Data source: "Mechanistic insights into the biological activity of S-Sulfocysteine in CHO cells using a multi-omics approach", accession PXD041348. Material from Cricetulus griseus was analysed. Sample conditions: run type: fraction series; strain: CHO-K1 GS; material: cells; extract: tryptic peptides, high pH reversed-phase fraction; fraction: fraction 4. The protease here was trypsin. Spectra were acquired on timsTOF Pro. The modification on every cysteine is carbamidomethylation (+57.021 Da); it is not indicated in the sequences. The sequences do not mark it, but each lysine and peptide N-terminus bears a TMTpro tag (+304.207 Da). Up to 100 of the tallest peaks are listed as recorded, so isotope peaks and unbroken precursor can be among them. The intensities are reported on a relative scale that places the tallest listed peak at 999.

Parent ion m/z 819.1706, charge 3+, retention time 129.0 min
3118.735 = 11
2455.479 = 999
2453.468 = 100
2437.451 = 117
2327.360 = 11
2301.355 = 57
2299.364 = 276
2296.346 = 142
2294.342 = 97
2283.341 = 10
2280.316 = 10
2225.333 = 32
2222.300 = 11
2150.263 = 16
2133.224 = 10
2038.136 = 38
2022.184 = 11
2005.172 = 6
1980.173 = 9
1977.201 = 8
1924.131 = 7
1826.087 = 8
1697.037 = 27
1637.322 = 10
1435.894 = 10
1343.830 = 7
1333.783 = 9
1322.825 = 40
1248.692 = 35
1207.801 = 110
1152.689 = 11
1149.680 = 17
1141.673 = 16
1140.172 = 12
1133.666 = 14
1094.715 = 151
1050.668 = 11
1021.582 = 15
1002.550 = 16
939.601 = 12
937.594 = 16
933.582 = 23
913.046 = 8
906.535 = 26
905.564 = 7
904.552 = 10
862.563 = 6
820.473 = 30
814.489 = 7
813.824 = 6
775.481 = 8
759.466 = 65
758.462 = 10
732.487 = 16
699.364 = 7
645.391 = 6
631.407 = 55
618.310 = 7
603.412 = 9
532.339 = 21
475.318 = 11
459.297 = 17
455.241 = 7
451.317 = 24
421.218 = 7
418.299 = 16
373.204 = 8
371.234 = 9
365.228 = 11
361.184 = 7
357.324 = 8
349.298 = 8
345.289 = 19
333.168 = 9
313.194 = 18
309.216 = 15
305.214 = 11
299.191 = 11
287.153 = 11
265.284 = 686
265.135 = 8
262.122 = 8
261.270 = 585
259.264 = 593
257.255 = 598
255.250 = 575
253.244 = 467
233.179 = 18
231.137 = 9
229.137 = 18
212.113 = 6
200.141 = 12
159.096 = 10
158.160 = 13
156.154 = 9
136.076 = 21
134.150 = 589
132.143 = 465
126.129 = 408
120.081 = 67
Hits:
  LGGVQFNIDLPNKK	good
Modifications: only the fixed ones
Chemical formula: C94[13C]21H190N22[15N]6O29
Intensity explained: 39%
Bonds covered: 11 of 13
Matched peaks:
120.081 → immonium F
126.129 → reporter
132.143 → reporter
134.150 → reporter
305.214 → whole tag
418.299 → b1
451.317 → y1
475.318 → b2
532.339 → b3
603.412 → a4
631.407 → b4
759.466 → b5
775.481 → y8 2+
906.535 → b6
913.046 → y10 2+
1094.715 → y4
1133.666 → b8
1207.801 → y5
1248.692 → b9
1322.825 → y6
1435.894 → y7
1697.037 → y9
1924.131 → y11
2005.172 → b13
2455.479 → parent